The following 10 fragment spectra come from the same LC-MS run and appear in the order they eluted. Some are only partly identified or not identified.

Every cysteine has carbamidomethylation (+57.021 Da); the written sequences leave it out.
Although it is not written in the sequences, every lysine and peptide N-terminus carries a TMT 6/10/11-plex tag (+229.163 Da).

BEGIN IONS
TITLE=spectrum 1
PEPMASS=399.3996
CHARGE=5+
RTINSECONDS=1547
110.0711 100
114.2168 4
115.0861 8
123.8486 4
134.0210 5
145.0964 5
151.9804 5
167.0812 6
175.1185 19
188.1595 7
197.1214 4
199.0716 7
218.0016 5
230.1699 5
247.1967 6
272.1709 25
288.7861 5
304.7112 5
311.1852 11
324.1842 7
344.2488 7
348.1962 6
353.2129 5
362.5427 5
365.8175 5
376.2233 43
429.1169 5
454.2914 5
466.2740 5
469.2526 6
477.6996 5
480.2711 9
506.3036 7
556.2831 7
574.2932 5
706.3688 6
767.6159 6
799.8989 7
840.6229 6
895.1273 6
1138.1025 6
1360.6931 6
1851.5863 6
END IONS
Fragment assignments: 175.12: y1; 272.17: y2; 376.22: b4++; 480.27: b6++; 469.25: y4-H3PO4; 556.28: y5-H3PO4; 506.30: b2-NH3; 110.07: imm. H; 230.17: intact tag
Shortlist:
- RHLDAHTAAHSQS[Phospho]PR (favoured, 65%)
- RHLDAHT[Phospho]AAHSQSPR (outside chance, 15%)
- RHLDAHTAAHS[Phospho]QSPR (outside chance, 10%)

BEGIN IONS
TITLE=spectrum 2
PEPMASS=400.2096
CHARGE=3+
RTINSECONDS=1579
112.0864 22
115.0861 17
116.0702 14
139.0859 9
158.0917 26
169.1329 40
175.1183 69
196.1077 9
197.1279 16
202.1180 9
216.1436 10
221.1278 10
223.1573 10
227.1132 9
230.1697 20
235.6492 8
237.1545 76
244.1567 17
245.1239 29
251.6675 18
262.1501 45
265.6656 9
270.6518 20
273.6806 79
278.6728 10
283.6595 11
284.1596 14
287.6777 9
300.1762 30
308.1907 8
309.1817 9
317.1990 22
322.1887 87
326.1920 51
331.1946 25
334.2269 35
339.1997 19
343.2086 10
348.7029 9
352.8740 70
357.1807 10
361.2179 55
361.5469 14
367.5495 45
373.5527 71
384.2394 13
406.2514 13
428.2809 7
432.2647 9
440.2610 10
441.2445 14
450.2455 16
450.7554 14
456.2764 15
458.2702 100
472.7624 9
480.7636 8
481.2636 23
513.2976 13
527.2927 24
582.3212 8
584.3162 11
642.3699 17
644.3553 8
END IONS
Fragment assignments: 175.12: y1; 262.15: y2; 361.22: y3; 458.27: y4; 317.20: b1; 237.15: b2++; 287.68: b3++; 158.09: y1-NH3; 245.12: y2-NH3; 343.21: y3-H2O; 440.26: y4-H2O; 441.24: y4-NH3; 221.13: y4-NH3++; 527.29: y5-H3PO4; 456.28: b2-NH3; 278.67: b3-H2O++; 322.19: b4-H3PO4++; 367.55: p-H3PO4+++; 169.13: int. PV-CO; 197.13: int. PV; 284.16: int. PVS; 112.09: imm. R-NH3; 230.17: intact tag
Shortlist:
- SRTS[Phospho]PVSR (probable, 95%)
Theoretical neutral mass: 1197.6070 Da; Precursor mass error: -0.0 ppm; Order not shown by the fragments: none

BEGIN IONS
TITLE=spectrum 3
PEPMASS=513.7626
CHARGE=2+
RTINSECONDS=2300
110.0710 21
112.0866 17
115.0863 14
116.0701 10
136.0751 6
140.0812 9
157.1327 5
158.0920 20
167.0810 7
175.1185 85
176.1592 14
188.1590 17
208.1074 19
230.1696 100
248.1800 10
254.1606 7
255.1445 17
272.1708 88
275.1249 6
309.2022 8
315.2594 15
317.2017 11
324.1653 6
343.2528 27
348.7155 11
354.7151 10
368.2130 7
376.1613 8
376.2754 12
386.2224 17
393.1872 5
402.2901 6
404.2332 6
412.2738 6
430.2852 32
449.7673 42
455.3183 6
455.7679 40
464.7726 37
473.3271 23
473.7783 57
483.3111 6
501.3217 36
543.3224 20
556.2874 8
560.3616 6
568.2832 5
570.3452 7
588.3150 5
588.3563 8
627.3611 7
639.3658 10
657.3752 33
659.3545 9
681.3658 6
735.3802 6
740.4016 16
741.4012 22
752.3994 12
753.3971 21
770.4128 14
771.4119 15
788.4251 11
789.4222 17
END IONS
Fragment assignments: 175.12: y1; 272.17: y2; 343.25: b1; 430.29: b2; 501.32: b3; 588.36: b4; 158.09: y1-NH3; 254.16: y2-H2O; 255.14: y2-NH3; 412.27: b2-H2O; 483.31: b3-H2O; 570.35: b4-H2O; 657.38: b5-H3PO4; 315.26: a1; 402.29: a2; 473.33: a3; 560.36: a4; 464.77: p-H3PO4++; 112.09: imm. R-NH3; 230.17: intact tag
Shortlist:
- ISASS[Phospho]PR (probable, 90%)
- LSASS[Phospho]PR (outside chance, 10%)
Theoretical neutral mass: 1025.5110 Da; Precursor mass error: -0.3 ppm; Order not shown by the fragments: none

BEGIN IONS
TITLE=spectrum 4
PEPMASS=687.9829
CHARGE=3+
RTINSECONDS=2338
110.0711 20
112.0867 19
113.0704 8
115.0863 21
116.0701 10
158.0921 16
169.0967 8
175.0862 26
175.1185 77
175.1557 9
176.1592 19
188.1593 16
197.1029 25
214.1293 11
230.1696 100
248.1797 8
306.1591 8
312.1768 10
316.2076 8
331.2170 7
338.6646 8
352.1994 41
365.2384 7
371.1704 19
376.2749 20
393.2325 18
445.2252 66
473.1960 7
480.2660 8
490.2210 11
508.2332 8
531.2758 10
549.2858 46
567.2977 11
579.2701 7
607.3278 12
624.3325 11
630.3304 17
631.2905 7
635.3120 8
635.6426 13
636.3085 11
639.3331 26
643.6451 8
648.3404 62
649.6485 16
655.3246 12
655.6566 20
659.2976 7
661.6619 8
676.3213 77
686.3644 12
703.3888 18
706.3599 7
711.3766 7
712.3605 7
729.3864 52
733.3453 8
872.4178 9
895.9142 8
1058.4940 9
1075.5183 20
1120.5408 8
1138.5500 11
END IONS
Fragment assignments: 175.12: y1; 508.23: y3; 579.27: y4; 676.32: y5; 338.66: y5++; 445.23: y7++; 331.22: b1; 703.39: b4; 352.20: b4++; 158.09: y1-NH3; 490.22: y3-H2O; 659.30: y5-NH3; 872.42: y7-NH3; 631.29: y11-H3PO4++; 686.36: b4-NH3; 1075.52: b8-H3PO4; 655.32: p-H3PO4+++; 112.09: imm. R-NH3; 230.17: intact tag; 655.66: p-H3PO4+++ iso1
Shortlist:
- TRTDS[Phospho]TSDGRPAWM[Oxidation]R (favoured, 65%)
- TRTDST[Phospho]SDGRPAWM[Oxidation]R (outside chance, 15%)
- TRTDSTS[Phospho]DGRPAWM[Oxidation]R (outside chance, 10%)
- TRTDS[Phospho]TSDGRPAW[Oxidation]MR (outside chance, 10%)

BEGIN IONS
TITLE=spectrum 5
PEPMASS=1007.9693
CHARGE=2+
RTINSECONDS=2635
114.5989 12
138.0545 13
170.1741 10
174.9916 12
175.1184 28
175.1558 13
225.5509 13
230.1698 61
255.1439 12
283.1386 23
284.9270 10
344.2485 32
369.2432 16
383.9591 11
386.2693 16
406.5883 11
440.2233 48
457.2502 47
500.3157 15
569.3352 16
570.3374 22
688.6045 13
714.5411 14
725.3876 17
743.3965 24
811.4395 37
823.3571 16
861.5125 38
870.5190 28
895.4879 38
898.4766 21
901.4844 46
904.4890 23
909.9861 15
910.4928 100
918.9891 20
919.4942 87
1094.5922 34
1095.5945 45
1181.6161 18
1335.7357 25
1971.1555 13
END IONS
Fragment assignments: 175.12: y1; 457.25: y4; 811.44: y8; 898.48: y9; 1094.59: y11; 1181.62: y12; 386.27: b1; 500.32: b2; 440.22: y4-NH3; 569.34: b3-H3PO4; 823.36: b5-H3PO4; 283.14: int. PGQ; 230.17: intact tag; 1095.59: y11 iso1
Shortlist:
- RNS[Phospho]S[Phospho]SPVSPASVPGQR (favoured, 65%)
- RNS[Phospho]SS[Phospho]PVSPASVPGQR (outside chance, 20%)
- RNSS[Phospho]S[Phospho]PVSPASVPGQR (outside chance, 5%)

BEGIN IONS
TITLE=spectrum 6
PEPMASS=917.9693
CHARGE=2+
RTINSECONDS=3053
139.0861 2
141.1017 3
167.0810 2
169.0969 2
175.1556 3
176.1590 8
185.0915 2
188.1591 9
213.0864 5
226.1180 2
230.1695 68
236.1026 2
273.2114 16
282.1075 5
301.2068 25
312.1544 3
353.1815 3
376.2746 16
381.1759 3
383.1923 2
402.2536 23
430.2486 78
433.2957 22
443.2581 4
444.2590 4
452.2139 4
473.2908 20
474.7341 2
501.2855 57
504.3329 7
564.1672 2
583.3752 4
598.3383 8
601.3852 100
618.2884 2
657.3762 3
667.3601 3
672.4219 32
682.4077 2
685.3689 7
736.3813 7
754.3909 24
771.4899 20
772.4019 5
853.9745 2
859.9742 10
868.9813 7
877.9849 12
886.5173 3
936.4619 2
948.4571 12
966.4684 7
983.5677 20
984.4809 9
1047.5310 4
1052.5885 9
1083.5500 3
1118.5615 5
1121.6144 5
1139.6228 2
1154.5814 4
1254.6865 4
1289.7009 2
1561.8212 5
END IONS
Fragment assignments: 376.27: y1; 433.30: y2; 504.33: y3; 601.39: y4; 672.42: y5; 771.49: y6; 886.52: y7; 983.57: y8; 301.21: b1; 430.25: b2; 501.29: b3; 598.34: b4; 685.37: b5; 583.38: y4-H2O; 1052.59: y9-H3PO4; 1139.62: y10-H3PO4; 667.36: b5-H2O; 754.39: b6-H3PO4; 966.47: b8-H3PO4; 273.21: a1; 402.25: a2; 473.29: a3; 657.38: a5; 868.98: p-H3PO4++; 141.10: int. AP-CO; 167.08: int. PS-H2O; 169.10: int. AP; 185.09: int. PS; 213.09: int. PD; 226.12: int. PAG; 312.15: int. PDV; 383.19: int. PDVA; 564.17: int. PSS[Phospho]PD; 230.17: intact tag
Shortlist:
- AEAPSS[Phospho]PDVAPAGK (secure, 99%)
Theoretical neutral mass: 1833.9279 Da; Precursor mass error: -2.1 ppm; Order not shown by the fragments: none

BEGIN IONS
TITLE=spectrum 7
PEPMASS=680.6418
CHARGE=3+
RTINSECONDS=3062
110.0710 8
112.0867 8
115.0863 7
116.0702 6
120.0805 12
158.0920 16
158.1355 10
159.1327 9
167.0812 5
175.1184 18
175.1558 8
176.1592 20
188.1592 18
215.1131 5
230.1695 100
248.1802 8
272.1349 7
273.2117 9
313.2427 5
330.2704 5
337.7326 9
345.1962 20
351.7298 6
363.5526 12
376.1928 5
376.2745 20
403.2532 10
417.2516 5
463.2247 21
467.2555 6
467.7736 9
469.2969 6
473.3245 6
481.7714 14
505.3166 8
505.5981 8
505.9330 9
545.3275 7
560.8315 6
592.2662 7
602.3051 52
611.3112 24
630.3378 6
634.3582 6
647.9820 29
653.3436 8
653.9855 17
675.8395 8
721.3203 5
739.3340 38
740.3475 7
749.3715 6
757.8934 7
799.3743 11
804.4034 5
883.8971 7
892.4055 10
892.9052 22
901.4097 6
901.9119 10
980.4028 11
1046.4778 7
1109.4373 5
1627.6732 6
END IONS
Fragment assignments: 175.12: y1; 376.19: y4; 463.22: y5; 592.27: y6; 739.33: y7; 345.20: b1; 351.73: b2++; 417.25: b3++; 481.77: b4++; 158.09: y1-NH3; 215.11: y2-NH3; 272.13: y3-NH3; 721.32: y7-H2O; 980.40: y10-H3PO4; 1109.44: y11-H3PO4; 799.37: y13-H3PO4++; 602.31: b7-H3PO4++; 675.84: b8-H3PO4++; 647.98: p-H3PO4+++; 112.09: imm. R-NH3; 120.08: imm. F; 230.17: intact tag
Shortlist:
- DKMEGS[Phospho]DFESSGGR (secure, 99%)
Theoretical neutral mass: 2038.9073 Da; Precursor mass error: -1.8 ppm; Order not shown by the fragments: G5-D7, S11-G13

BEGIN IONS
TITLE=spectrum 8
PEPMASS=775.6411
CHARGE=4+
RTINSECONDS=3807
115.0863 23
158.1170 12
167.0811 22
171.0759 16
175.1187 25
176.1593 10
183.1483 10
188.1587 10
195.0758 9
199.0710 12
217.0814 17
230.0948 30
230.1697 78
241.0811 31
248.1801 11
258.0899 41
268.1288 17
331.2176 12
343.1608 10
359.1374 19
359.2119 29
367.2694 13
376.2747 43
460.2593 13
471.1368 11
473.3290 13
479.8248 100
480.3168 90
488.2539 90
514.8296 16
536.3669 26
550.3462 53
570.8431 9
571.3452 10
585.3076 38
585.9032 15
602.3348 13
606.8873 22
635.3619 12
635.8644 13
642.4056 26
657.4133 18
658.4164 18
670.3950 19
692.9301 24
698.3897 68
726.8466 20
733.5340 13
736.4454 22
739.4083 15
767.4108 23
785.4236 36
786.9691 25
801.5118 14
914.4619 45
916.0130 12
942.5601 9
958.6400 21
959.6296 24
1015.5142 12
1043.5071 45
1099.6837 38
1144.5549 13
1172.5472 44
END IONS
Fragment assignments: 376.27: y1; 733.53: y2; 367.27: y2++; 959.63: y4; 480.32: y4++; 359.21: b1; 488.25: b2; 585.31: b3; 698.39: b4; 785.42: b5; 914.46: b6; 1043.51: b7; 1172.55: b8; 514.83: y5-H3PO4++; 1099.68: y6-H3PO4; 550.35: y6-H3PO4++; 606.89: y7-H3PO4++; 642.41: y8-H3PO4++; 692.93: y9-H3PO4++; 736.45: y10-H3PO4++; 786.97: y11-H3PO4++; 767.41: b5-H2O; 331.22: a1; 460.26: a2; 670.40: a4; 1015.51: a7; 1144.55: a8; 199.07: int. SE-H2O; 217.08: int. SE; 230.09: int. PC-CO; 258.09: int. PC; 359.14: int. PCT; 230.17: intact tag
Shortlist:
- EEPLSEEEPCTSTAIAS[Phospho]PEKK (secure, 99%)
Theoretical neutral mass: 3098.5339 Da; Precursor mass error: +0.4 ppm; Order not shown by the fragments: P9-S17, P18-E19

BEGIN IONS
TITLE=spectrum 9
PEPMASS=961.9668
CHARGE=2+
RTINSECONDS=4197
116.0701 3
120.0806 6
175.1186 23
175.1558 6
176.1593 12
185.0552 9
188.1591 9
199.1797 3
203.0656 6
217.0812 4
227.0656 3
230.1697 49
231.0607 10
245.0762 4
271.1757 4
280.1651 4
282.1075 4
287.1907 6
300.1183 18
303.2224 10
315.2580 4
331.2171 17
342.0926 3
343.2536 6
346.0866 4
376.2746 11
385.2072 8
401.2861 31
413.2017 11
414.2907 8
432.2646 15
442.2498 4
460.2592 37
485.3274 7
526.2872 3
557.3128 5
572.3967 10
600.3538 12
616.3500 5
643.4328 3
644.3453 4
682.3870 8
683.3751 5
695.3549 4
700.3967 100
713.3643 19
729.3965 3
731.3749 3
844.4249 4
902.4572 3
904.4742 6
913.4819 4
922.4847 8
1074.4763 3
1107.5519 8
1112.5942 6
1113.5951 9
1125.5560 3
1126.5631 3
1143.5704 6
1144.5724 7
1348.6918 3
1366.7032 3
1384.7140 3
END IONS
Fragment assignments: 175.12: y1; 401.29: y3; 700.40: y6; 902.46: y8; 1112.59: y10; 331.22: b1; 460.26: b2; 557.31: b3; 644.35: b4; 271.18: y2-NH3; 682.39: y6-H2O; 683.38: y6-NH3; 442.25: b2-H2O; 713.36: b5-H3PO4; 1125.56: b9-H3PO4; 303.22: a1; 432.26: a2; 616.35: a4; 185.06: int. SD-H2O; 203.07: int. SD; 282.11: int. SDP-H2O; 300.12: int. SDP; 413.20: int. PLSD; 526.29: int. PSDII; 230.17: intact tag; 1126.56: b9-H3PO4 iso1
Shortlist:
- TEPSS[Phospho]PLSDPSDIIR (secure, 98%)
Theoretical neutral mass: 1921.9237 Da; Precursor mass error: -2.4 ppm; Order not shown by the fragments: P6-L7, S8-D9, P10-D12
Likely interfering peptide: LAADEDDDDDDEEDDDEDDDDDDFDDEEAEEKAPVK [z=5] - 376.27: y1; 414.29: b2; 485.33: b3; 572.40: y3; 600.35: b4; 643.43: y4; 729.40: b5; 844.42: b6; 1074.48: b8

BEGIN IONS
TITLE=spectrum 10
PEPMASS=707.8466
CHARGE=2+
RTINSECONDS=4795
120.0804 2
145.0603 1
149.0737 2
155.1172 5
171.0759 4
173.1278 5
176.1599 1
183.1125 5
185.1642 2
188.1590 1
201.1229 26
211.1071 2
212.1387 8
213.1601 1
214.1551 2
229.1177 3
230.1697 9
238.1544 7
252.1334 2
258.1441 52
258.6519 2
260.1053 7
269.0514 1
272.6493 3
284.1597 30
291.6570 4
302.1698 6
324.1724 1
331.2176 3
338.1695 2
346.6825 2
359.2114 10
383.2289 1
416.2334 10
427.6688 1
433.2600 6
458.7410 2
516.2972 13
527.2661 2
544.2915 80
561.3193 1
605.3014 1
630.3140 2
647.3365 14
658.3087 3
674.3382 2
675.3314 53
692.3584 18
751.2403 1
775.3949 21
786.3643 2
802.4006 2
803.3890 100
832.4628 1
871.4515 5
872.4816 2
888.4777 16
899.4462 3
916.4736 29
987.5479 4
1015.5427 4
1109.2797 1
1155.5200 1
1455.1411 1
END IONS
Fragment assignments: 359.21: b1; 416.23: b2; 544.29: b3; 675.33: b4; 803.39: b5; 916.47: b6; 1015.54: b7; 201.12: y2-H3PO4; 302.17: y3-H3PO4; 527.27: b3-NH3; 658.31: b4-NH3; 786.36: b5-NH3; 899.45: b6-NH3; 331.22: a1; 516.30: a3; 647.34: a4; 775.39: a5; 888.48: a6; 987.55: a7; 185.16: int. LV-CO; 213.16: int. LV; 260.11: int. QM; 269.05: int. TS[Phospho]; 230.17: intact tag
Shortlist:
- EGQMQLVTS[Phospho]L (probable, 95%)
Theoretical neutral mass: 1413.6778 Da; Precursor mass error: +0.6 ppm; Order not shown by the fragments: T8-L10

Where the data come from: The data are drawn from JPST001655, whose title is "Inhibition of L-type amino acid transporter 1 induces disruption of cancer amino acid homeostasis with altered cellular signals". This one is from Homo sapiens. Conditions of this sample: material: biliary tract cancer cells; strain: KKU-055; time: 30 min; extract: Fe(III)-IMAC phosphopeptide enrichment. The digesting enzyme was trypsin. Acquired on Q Exactive.